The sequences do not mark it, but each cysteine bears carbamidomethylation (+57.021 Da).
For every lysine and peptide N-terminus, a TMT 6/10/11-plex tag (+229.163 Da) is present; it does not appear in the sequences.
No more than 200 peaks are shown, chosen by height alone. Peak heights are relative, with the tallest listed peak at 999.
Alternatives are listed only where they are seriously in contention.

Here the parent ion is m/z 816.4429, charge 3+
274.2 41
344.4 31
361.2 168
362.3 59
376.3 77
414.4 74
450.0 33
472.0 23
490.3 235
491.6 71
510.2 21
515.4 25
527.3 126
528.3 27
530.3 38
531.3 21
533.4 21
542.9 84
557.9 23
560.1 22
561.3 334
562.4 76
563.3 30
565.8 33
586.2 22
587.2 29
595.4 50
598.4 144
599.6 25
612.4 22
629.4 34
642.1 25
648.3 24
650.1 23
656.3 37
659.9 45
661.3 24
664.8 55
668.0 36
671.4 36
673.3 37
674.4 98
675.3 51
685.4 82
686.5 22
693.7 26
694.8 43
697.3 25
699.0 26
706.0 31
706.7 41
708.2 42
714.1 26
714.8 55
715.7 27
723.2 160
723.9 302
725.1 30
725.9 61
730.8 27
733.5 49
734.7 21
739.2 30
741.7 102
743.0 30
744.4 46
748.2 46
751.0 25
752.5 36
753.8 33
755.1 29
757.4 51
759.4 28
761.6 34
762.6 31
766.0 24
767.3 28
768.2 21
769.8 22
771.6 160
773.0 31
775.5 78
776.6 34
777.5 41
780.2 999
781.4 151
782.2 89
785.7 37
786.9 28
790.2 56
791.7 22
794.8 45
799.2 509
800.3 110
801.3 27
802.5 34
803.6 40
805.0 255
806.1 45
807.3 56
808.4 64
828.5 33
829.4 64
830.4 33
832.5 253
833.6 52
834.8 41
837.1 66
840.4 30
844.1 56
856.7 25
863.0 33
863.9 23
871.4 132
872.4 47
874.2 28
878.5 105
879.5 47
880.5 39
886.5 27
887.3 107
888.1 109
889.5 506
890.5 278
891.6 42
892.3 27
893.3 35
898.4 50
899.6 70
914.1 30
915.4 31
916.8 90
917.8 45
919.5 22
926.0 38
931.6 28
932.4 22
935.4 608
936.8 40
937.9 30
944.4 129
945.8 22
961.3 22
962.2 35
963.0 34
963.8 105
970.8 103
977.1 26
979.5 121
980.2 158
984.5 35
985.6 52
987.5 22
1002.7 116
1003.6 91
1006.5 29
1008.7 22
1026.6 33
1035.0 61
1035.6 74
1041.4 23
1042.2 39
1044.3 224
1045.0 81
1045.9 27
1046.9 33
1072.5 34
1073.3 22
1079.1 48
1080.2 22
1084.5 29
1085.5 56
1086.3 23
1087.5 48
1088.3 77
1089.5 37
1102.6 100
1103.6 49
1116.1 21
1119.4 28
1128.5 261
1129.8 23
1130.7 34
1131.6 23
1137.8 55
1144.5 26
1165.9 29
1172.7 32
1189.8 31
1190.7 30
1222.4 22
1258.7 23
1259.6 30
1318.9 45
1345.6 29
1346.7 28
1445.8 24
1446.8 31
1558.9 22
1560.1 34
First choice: ALLASGSSWSQQLGGTIAESVR (prob. 99%)
PTMs: only the fixed ones
Monoisotopic mass: 2446.3019 Da
Mass error: +2.0 ppm
Backbone bonds with an ion: 15 of 21
Protein: HECT E3 ubiquitin ligase (PAPYR_1323, A0ABQ8UTH5)
Protein positions: 2118-2139
Protein's organism: Paratrimastix pyriformis
Neutral mass: 2446.307 Da
Marked peaks:
m/z 274.2: y2 +VR
m/z 361.2: y3 +S
m/z 490.3: y4 +E
m/z 561.3: y5 +A
m/z 674.4: y6 +I
m/z 775.5: y7 +T
m/z 832.5: y8 +G
m/z 889.5: y9 +G
m/z 1002.7: y10 +L
m/z 1130.7: y11 +Q
m/z 1258.7: y12 +Q
m/z 527.3: b3 +ALL
m/z 598.4: b4 +A
m/z 685.4: b5 +S
m/z 1102.6: b9
m/z 1445.8: b12 +SQQ
m/z 1558.9: b13 +L
m/z 780.2: b13^2
m/z 887.3: b16^2 +GGT
m/z 944.4: b17^2 +I
m/z 979.5: b18^2 +A
m/z 1044.3: b19^2 +E
m/z 878.5: b16-H2O^2
m/z 935.4: b17-H2O^2
m/z 970.8: b18-H2O^2
m/z 362.3: y3+i
m/z 528.3: b3+i
m/z 562.4: y5+i
m/z 599.6: b4+i
m/z 675.3: y6+i
m/z 686.5: b5+i
m/z 776.6: y7+i
m/z 833.6: y8+i
m/z 890.5: y9+i
m/z 1003.6: y10+i
m/z 1103.6: b9+i
m/z 1131.6: y11+i

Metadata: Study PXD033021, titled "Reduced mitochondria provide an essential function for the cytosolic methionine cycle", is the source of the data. The biological material was derived from Paratrimastix pyriformis. The sample: material: cells; tmt channels: differential centrifugation subcellular fractions (LOPIT). The sample was digested using trypsin. The fragmentation method was CID, and the measurements were made on Orbitrap Fusion. Fragment tolerance: 0.5 m/z.